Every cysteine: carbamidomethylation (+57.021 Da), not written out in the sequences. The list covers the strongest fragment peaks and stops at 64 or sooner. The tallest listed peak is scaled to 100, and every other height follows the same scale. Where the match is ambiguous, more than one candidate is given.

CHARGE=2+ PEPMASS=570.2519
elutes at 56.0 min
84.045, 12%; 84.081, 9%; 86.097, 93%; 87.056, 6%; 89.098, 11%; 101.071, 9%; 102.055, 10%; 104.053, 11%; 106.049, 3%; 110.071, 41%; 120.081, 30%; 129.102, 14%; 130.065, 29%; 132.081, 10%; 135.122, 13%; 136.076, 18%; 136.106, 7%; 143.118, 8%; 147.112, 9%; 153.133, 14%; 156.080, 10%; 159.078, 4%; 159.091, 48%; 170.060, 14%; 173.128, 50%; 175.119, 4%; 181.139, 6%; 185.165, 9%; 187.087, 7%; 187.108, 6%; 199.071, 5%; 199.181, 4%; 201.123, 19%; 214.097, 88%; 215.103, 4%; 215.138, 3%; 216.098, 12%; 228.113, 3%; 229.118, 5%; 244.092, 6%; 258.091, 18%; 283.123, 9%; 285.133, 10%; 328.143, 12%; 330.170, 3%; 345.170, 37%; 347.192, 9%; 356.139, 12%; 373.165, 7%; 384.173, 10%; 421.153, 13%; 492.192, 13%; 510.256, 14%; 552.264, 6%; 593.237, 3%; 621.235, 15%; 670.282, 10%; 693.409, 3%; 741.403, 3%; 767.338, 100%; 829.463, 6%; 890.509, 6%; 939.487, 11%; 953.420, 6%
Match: WWPCYAEK
Reliability: 0.99
Mods: only the fixed ones
Elemental formula: C55H70N12O13S
Monoisotopic mass: 1138.4906 Da
Precursor error: -1.2 ppm
Share of listed intensity explained: 35%
Cleavages seen: 6 of 7
From protein: Myoferlin (MYOF, Q9NZM1)
Location: 1949-1956
Measured neutral mass: 1138.489 Da
Ions assigned: imm. E-H2O = 84.045, imm. K-NH3 = 84.081, imm. E = 102.055, y(1)-H2O = 129.102, imm. Y = 136.076, y(1) = 147.112, imm. W = 159.091, a(2) = 345.170, y(3) = 347.192, b(2) = 373.165, y(6)++ = 384.173, internal-PCY = 421.153, internal-PCYA = 492.192, y(4) = 510.256, internal-PCYAE = 621.235, y(5) = 670.282, y(6) = 767.338, y(7) = 953.420

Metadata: This sample is of Homo sapiens origin. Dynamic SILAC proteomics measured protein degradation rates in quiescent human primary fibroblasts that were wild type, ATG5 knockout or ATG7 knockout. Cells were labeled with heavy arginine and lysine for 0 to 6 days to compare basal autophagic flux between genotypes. Recorded for this sample: strain: HCA2-hTert; material: primary fibroblasts; genotype: ATG7 knockout; treatment: heavy SILAC labeling (13C6 Arg, 13C6 Lys); time: 4 days of labeling; medium: SILAC MEM with 15% dialyzed FBS; setting: confluent quiescent culture. Ions fragmented via HCD.